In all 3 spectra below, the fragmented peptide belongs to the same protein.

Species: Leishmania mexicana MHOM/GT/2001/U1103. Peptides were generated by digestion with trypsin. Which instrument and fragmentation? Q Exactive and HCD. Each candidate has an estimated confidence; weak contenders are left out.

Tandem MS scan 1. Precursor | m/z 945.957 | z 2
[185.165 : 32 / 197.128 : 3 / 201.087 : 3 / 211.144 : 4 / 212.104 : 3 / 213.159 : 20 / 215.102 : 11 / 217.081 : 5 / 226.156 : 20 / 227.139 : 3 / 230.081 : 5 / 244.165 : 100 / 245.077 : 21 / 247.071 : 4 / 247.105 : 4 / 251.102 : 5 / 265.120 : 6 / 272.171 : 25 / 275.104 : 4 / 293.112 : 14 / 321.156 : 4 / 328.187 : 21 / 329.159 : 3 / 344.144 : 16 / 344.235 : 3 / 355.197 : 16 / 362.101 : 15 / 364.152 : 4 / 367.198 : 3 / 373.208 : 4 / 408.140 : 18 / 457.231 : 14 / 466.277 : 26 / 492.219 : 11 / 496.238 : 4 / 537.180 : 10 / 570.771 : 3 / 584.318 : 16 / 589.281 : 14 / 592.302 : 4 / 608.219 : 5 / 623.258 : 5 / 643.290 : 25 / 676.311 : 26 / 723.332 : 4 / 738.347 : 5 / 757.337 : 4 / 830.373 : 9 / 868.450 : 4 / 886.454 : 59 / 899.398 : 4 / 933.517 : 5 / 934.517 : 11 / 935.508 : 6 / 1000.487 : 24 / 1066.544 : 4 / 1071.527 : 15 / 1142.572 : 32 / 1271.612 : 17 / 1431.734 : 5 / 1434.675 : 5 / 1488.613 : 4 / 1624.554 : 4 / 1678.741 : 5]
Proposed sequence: IVDEYEAANPLSSEEPK
Confidence in the match: 99%
Explained peaks:
* 185.17 = a(2)
* 201.09 = int. EA
* 211.14 = int. PL
* 212.10 = int. NP
* 213.16 = b(2)
* 215.10 = int. VD
* 217.08 = int. SE
* 226.16 = y(2)-H2O
* 227.14 = y(2)-NH3
* 244.17 = y(2)
* 245.08 = int. DE
* 265.12 = int. EY-CO
* 275.10 = int. EY-H2O
* 293.11 = int. EY
* 328.19 = b(3)
* 344.14 = int. VDE
* 355.20 = y(3)-H2O
* 364.15 = int. YEA
* 373.21 = y(3)
* 408.14 = int. DEY
* 457.23 = b(4)
* 537.18 = int. DEYE
* 589.28 = y(5)
* 643.29 = int. PLSSEE
* 676.31 = y(6)
* 868.45 = y(8)-H2O
* 886.45 = y(8)
* 1000.49 = y(9)
* 1071.53 = y(10)
* 1142.57 = y(11)
* 1271.61 = y(12)
* 1434.68 = y(13)
* 1678.74 = y(15)

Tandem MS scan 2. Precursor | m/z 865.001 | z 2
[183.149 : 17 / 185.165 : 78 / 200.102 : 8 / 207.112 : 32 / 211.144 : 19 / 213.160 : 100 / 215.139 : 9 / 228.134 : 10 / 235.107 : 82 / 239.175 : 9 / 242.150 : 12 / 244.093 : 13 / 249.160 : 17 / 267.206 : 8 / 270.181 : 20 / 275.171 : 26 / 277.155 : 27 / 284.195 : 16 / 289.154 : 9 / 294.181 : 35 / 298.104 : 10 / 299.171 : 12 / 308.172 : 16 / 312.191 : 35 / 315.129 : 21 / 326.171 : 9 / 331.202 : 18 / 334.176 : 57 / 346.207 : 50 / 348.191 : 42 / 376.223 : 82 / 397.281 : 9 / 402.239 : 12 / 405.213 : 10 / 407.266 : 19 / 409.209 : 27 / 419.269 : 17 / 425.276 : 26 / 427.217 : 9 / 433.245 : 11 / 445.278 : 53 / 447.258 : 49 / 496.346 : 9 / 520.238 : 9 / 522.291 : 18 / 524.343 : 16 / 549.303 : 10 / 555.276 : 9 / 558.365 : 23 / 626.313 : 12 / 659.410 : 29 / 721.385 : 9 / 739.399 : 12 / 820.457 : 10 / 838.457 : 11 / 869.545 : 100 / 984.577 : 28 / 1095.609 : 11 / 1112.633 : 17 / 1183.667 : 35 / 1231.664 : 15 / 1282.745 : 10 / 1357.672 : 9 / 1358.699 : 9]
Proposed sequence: VLYAVAQDPLTIVAGAK
Confidence in the match: 99%
Explained peaks:
* 183.15 = int. PL-CO
* 185.17 = a(2)
* 200.10 = int. AQ
* 207.11 = int. YA-CO
* 211.14 = int. PL
* 213.16 = b(2)
* 215.14 = int. LT
* 228.13 = int. VAG
* 235.11 = int. YA
* 242.15 = int. AVA
* 244.09 = int. QD
* 249.16 = int. LY-CO
* 275.17 = y(3)
* 277.16 = int. LY
* 284.20 = int. IVA
* 294.18 = int. PLT-H2O
* 299.17 = int. VAQ
* 312.19 = int. PLT
* 315.13 = int. AQD
* 326.17 = int. DPL
* 334.18 = int. YAV
* 346.21 = y(4)
* 348.19 = int. LYA
* 376.22 = b(3)
* 405.21 = int. YAVA
* 419.27 = a(4)
* 425.28 = int. PLTI
* 427.22 = int. DPLT
* 445.28 = y(5)
* 447.26 = b(4)
* 524.34 = int. PLTIV
* 558.37 = y(6)
* 659.41 = y(7)
* 869.55 = y(9)
* 984.58 = y(10)
* 1095.61 = y(11)-NH3
* 1112.63 = y(11)
* 1183.67 = y(12)
* 1282.75 = y(13)

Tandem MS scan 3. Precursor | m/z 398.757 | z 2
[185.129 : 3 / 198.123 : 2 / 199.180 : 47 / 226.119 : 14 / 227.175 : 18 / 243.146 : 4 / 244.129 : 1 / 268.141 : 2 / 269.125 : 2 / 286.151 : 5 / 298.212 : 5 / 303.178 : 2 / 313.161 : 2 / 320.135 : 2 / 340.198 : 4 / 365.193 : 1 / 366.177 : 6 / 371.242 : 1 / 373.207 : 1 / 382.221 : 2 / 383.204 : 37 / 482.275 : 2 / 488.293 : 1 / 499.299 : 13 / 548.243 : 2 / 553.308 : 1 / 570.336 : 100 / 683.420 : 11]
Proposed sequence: LIAVPQR
Confidence in the match: 99%
Explained peaks:
* 185.13 = int. IA
* 198.12 = int. PQ-CO
* 199.18 = a(2)
* 226.12 = int. PQ
* 227.18 = b(2)
* 286.15 = y(2)-NH3
* 298.21 = b(3)
* 303.18 = y(2)
* 382.22 = y(3)-H2O
* 383.20 = y(3)-NH3
* 482.28 = y(4)-NH3
* 499.30 = y(4)
* 553.31 = y(5)-NH3
* 570.34 = y(5)
* 683.42 = y(6)

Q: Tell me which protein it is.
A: J domain-containing protein (LMXM_34_4630, E9B6Z2).

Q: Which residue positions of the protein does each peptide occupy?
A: VLYAVAQDPLTIVAGAK (71-87), IVDEYEAANPLSSEEPK (351-367), LIAVPQR (443-449).

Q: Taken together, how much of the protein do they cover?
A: They cover 41 of 492 residues (8%).